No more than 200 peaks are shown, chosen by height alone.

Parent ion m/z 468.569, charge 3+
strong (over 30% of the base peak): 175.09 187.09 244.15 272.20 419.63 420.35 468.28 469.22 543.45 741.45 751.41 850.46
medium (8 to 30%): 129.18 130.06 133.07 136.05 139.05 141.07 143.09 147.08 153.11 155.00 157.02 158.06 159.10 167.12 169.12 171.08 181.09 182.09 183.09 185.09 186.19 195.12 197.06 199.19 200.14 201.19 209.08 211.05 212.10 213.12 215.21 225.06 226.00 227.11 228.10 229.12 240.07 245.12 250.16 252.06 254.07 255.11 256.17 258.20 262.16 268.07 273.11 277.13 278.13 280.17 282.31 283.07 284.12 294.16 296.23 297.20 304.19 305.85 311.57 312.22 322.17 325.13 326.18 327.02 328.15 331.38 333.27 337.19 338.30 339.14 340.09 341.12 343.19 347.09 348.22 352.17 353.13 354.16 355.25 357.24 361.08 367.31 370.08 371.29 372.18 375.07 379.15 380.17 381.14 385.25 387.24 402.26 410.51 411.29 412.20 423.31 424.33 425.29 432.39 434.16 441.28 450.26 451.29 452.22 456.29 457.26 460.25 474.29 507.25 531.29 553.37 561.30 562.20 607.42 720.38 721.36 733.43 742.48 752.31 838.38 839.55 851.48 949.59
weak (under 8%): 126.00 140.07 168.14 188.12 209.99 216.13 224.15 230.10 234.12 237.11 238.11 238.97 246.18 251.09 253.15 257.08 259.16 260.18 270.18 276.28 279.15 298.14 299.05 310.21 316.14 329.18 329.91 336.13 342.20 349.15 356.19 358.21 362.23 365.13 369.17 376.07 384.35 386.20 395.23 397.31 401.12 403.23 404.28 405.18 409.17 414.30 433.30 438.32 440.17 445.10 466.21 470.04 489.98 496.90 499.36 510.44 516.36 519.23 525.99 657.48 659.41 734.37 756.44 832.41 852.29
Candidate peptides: {"LDQVVES[Phospho]PAIPR": "high"}
PTMs: phosphorylation on S7 | Elemental formula: C58H99N16O22P | Bonds covered: 7 of 11 | Protein: Ankyrin-1 (Ank1, Q02357) | Protein positions: 846-857 | Protein's organism: Mus musculus | Neutral mass: 1402.685 Da | Stretches of unproven order: L1-D2, V4-E6, P8-A9
Peaks accounted for:
ion	m/z
y2	272.20
b8-H3PO4 or y8-H3PO4	850.46
y1	175.09
y4 or b4	456.29
y6++	361.08
a2	201.19
y6	720.38
y3	385.25
b2	229.12
y5	553.37
y6 isotope	721.36
b3	357.24
y3 isotope	386.20

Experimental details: The sample derives from Mus musculus. Spectra from Orbitrap Fusion Lumos. MS2 resolution: low (0.5 m/z tolerance).